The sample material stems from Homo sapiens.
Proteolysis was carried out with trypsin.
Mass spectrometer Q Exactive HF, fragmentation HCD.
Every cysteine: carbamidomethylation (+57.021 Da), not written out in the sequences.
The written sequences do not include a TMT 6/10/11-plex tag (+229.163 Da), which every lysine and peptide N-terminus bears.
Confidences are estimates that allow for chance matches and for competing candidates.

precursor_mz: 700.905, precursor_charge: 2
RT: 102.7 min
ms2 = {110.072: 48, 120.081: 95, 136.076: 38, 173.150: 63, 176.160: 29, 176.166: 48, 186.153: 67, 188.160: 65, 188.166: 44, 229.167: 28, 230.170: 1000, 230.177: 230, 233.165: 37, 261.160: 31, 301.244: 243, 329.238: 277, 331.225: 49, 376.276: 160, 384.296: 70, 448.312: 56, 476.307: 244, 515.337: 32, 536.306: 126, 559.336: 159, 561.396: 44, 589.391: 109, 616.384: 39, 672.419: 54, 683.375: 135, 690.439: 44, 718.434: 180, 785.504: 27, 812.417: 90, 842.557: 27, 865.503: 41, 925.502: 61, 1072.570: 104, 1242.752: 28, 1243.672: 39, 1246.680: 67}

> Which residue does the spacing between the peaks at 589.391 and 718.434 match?
The gap comes to 129.043. The residue that fits is glutamate (E), residue mass 129.043.

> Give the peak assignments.
376.276 (y1 +K), 536.306 (y2 +C), 683.375 (y3 +F), 812.417 (y4 +E), 925.502 (y5 +L), 1072.570 (y6 +F), 329.238 (b1 +V), 476.307 (b2 +F), 589.391 (b3 +L), 718.434 (b4 +E), 865.503 (b5 +F), 301.244 (a1), 448.312 (a2), 561.396 (a3), 690.439 (a4), 233.165 (internal-FL-CO), 261.160 (internal-FL), 120.081 (F immonium), 230.170 (cleaved tag)

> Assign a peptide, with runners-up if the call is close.
VFLEFCK (confidence 99%)